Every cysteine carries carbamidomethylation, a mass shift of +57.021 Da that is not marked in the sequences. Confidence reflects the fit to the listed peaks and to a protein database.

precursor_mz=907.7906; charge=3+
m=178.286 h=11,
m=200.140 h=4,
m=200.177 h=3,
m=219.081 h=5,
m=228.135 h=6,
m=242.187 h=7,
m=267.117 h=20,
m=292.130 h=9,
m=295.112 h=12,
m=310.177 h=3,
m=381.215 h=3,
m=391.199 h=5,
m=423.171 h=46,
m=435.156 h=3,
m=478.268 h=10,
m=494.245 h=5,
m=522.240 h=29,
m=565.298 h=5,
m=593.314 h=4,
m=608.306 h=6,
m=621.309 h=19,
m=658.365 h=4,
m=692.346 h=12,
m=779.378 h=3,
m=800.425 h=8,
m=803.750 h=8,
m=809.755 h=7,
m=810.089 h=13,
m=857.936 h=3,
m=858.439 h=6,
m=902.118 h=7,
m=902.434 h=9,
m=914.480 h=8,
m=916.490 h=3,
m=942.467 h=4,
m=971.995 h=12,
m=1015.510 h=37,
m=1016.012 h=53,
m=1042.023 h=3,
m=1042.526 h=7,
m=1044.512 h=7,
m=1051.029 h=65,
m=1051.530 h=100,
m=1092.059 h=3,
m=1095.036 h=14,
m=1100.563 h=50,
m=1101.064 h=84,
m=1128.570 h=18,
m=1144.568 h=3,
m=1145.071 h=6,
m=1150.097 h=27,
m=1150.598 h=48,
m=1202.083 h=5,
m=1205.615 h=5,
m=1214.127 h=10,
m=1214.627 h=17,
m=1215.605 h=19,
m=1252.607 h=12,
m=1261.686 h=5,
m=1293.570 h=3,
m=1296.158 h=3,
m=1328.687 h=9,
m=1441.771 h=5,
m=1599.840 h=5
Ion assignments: 1051.530 is y20^2 13C | 1101.064 is y21^2 13C | 1051.029 is y20^2 | 1016.012 is y19^2 13C | 1100.563 is y21^2 | 1150.598 is y22^2 13C | 423.171 is b3 | 1015.510 is y19^2 | 522.240 is b4 | 1150.097 is y22^2 | 267.117 is a2 | 621.309 is b5 | 1215.605 is y11 | 1128.570 is y10 | 1214.627 is y23^2 13C | 810.089 is y23^3 13C | 295.112 is b2 | 1252.607 is b23^2 | 692.346 is b6 | 971.995 is y18^2 | 1214.127 is y23^2 | 478.268 is y4 | 1328.687 is y12 | 292.130 is internal YQ | 914.480 is y17^2 | 800.425 is y15^2 | 809.755 is y23^3 | 902.118 is prec-17^3 | 1042.526 is y20-18^2 13C | 858.439 is y16^2 13C | 228.135 is internal QV | 608.306 is y11^2 | 1205.615 is y23-17^2 | 565.298 is y5 | 391.199 is internal YQV | 494.245 is a4 | 1441.771 is y13 | 1599.840 is y15 | 200.140 is y2-18 | 593.314 is a5 | 1042.023 is y20-18^2 | 1092.059 is y21-17^2 | 916.490 is y8 | 857.936 is y16^2 | 779.378 is b7 | 381.215 is y3
Peptide call: MYQVVASDLDGTLLSPDHTLSPYAK
Reliability: high
Other contenders: none
Elemental formula: C121H189N29O40S; Monoisotopic mass: 2720.3367 Da; Mass error: +4.9 ppm; Explained intensity: 89%; Bond coverage: 18 of 24; Protein match: Pyridoxal phosphate phosphatase YigL (yigL, Q8X8L6); Organism: Escherichia coli; Precursor neutral mass: 2720.350 Da

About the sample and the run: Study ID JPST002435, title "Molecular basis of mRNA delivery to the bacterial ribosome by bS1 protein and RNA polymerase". Sample species: Escherichia coli. enzyme=trypsin. Fragmentation was carried out by HCD, with Orbitrap Fusion Lumos as the instrument.